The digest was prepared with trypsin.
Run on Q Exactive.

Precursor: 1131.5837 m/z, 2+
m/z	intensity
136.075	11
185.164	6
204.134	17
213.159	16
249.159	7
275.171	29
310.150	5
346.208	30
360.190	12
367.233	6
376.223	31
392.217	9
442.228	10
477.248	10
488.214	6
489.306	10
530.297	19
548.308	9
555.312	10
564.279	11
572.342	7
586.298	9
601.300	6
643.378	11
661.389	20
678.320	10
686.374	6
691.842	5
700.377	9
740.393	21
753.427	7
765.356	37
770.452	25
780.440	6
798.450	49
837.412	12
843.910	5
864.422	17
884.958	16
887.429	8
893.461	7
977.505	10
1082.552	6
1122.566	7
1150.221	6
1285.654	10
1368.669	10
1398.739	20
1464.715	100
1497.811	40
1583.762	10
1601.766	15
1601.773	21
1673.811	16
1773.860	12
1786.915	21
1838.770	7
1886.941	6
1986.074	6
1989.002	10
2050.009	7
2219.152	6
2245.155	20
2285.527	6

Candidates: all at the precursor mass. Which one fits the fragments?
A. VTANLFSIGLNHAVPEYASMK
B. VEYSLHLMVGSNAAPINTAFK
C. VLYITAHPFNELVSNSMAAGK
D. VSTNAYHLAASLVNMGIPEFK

C
Count the b and y ions that match: 0 for A, 0 for B, 24 for C and 0 for D.

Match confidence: 0.99
Interpreted peaks: 204.134 = y2; 275.171 = y3; 346.208 = y4; 477.248 = y5; 564.279 = y6; 678.320 = y7; 765.356 = y8; 864.422 = y9; 977.505 = y10; 1464.715 = y14; 1601.773 = y15; 1773.860 = y17; 887.429 = y17++; 1886.941 = y18; 2050.009 = y19; 213.159 = b2; 376.223 = b3; 489.306 = b4; 661.389 = b6; 798.450 = b7; 1285.654 = b11; 1398.739 = b12; 1497.811 = b13; 893.461 = b16++; 1583.762 = y15-H2O; 572.342 = b5-H2O; 643.378 = b6-H2O; 780.440 = b7-H2O; 185.164 = a2; 770.452 = a7; 1122.566 = prec-H2O++; 310.150 = internal TAH; 488.214 = internal PFNE; 601.300 = internal PFNEL; 136.075 = imm(Y)